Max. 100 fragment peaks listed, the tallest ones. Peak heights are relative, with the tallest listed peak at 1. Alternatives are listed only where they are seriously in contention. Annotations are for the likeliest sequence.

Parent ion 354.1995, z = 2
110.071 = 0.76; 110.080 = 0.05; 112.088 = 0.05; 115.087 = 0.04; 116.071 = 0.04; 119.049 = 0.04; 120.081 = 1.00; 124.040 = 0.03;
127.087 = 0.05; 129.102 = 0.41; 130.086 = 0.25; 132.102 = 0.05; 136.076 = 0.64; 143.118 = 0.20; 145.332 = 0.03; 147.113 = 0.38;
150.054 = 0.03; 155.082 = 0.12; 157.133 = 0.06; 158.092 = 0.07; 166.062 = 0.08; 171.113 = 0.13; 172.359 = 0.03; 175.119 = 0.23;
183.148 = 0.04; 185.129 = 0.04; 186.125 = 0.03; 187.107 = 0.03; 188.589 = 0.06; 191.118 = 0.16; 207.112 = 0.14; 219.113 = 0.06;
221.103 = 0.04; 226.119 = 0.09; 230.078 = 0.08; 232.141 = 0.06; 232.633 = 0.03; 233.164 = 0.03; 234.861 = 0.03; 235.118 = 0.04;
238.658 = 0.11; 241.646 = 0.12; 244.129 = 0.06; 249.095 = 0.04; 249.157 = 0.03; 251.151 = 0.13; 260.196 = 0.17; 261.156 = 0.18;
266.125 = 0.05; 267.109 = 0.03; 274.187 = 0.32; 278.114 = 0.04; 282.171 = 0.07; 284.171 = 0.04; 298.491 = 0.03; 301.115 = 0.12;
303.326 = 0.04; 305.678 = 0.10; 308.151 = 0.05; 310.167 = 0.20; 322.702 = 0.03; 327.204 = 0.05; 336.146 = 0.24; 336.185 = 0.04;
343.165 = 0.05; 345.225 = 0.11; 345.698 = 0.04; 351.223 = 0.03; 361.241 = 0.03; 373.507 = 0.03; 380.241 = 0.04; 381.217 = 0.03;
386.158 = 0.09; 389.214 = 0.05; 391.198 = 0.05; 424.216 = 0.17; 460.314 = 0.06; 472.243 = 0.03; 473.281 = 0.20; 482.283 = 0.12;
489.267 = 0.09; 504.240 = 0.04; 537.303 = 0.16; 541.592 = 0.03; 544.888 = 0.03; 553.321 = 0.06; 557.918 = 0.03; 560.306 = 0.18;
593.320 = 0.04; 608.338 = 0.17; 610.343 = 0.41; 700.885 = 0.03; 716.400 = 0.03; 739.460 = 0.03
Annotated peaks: [(110.07, "imm(H)"), (112.09, "imm(R-NH3)"), (127.09, "a2"), (155.08, "b2"), (158.09, "y1-NH3"), (175.12, "y1"), (226.12, "b3"), (232.14, "y2"), (241.65, "y4^2"), (266.13, "internal GAH"), (305.68, "y6^2"), (345.23, "y3"), (482.28, "y4"), (553.32, "y5"), (593.32, "y6-NH3"), (610.34, "y6")]
Peptide candidates:
* PGAHLGR 99%
Modified residues: none
Chemical formula: C30H50N12O8
Share of listed intensity explained: 23%
Protein: Large ribosomal subunit protein uL4 (RPL4B, A0A1D8PFV1)
Position in protein: 241-247
Taxon: Candida albicans
Neutral mass: 706.384 Da
Stretches of unproven order: none

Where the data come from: Proteins were digested with trypsin. Tandem mass spectra were obtained by HCD.